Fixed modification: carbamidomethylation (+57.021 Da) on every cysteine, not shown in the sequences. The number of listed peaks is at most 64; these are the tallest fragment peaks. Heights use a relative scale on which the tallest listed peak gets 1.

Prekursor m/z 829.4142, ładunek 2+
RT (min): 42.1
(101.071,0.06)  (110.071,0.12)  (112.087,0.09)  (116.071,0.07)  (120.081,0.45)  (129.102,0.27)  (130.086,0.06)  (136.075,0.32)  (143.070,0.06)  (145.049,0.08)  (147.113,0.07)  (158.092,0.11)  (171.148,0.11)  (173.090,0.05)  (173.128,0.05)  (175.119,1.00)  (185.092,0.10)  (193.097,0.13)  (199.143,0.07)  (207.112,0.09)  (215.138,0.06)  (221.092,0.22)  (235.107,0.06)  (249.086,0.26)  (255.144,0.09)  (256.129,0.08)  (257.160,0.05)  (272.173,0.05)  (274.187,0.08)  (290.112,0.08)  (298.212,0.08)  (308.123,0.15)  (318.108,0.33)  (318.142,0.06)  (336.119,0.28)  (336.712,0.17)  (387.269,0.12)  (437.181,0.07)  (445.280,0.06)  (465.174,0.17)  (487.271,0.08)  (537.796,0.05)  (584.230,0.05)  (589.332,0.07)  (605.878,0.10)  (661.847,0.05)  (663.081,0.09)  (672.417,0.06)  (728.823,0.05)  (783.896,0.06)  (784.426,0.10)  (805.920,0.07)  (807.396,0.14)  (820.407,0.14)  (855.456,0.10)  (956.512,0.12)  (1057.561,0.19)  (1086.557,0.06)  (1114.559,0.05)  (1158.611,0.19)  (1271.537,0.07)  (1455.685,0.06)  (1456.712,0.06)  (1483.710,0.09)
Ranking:
1. [+27.9949]-GYSFTTTAEREIVR - 0.85
2. another sequence or form - 0.15
Modified residues: formylation on the N-terminus
Chemical formula: C72H112N20O25
Mass error: +1.9 ppm
Intensity explained: 64%
Cleavages seen: 8 of 13
Measured neutral mass: 1656.814 Da
Identified fragments:
(101.071,0.06)[unassigned]  (110.071,0.12)[unassigned]  (112.087,0.09)[imm(R-NH3)]  (116.071,0.07)[unassigned]  (120.081,0.45)[imm(F)]  (129.102,0.27)[unassigned]  (130.086,0.06)[unassigned]  (136.075,0.32)[imm(Y)]  (143.070,0.06)[unassigned]  (145.049,0.08)[unassigned]  (147.113,0.07)[unassigned]  (158.092,0.11)[y1-NH3+]  (171.148,0.11)[unassigned]  (173.090,0.05)[internal-TA]  (173.128,0.05)[unassigned]  (175.119,1.00)[y1+]  (185.092,0.10)[unassigned]  (193.097,0.13)[unassigned]  (199.143,0.07)[unassigned]  (207.112,0.09)[internal-SF-CO]  (215.138,0.06)[unassigned]  (221.092,0.22)[a2+]  (235.107,0.06)[internal-SF]  (249.086,0.26)[b2+]  (255.144,0.09)[unassigned]  (256.129,0.08)[unassigned]  (257.160,0.05)[y2-NH3+]  (272.173,0.05)[unassigned]  (274.187,0.08)[y2+]  (290.112,0.08)[unassigned]  (298.212,0.08)[unassigned]  (308.123,0.15)[a3+]  (318.108,0.33)[b3-H2O+]  (318.142,0.06)[unassigned]  (336.119,0.28)[b3+]  (336.712,0.17)[unassigned]  (387.269,0.12)[y3+]  (437.181,0.07)[unassigned]  (445.280,0.06)[unassigned]  (465.174,0.17)[b4-H2O+]  (487.271,0.08)[y8++]  (537.796,0.05)[y9++]  (584.230,0.05)[b5+]  (589.332,0.07)[unassigned]  (605.878,0.10)[unassigned]  (661.847,0.05)[y11++]  (663.081,0.09)[unassigned]  (672.417,0.06)[y5+]  (728.823,0.05)[unassigned]  (783.896,0.06)[unassigned]  (784.426,0.10)[y6-NH3+]  (805.920,0.07)[unassigned]  (807.396,0.14)[unassigned]  (820.407,0.14)[prec-H2O++]  (855.456,0.10)[y7-NH3+]  (956.512,0.12)[y8-NH3+]  (1057.561,0.19)[y9-NH3+]  (1086.557,0.06)[unassigned]  (1114.559,0.05)[unassigned]  (1158.611,0.19)[y10-NH3+]  (1271.537,0.07)[b11+]  (1455.685,0.06)[unassigned]  (1456.712,0.06)[unassigned]  (1483.710,0.09)[b13+]

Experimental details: The sample under study is from Mus musculus. Lysates immunoprecipitated with anti-NLRC5 or rabbit IgG on protein A/G magnetic beads, SDS-PAGE, digestion; nanoLC C18 60 min gradient on Easy nLC 1200, data-dependent acquisition on Q Exactive HF. The digest was prepared with trypsin. Fragmentation: HCD; instrument: Q Exactive HF.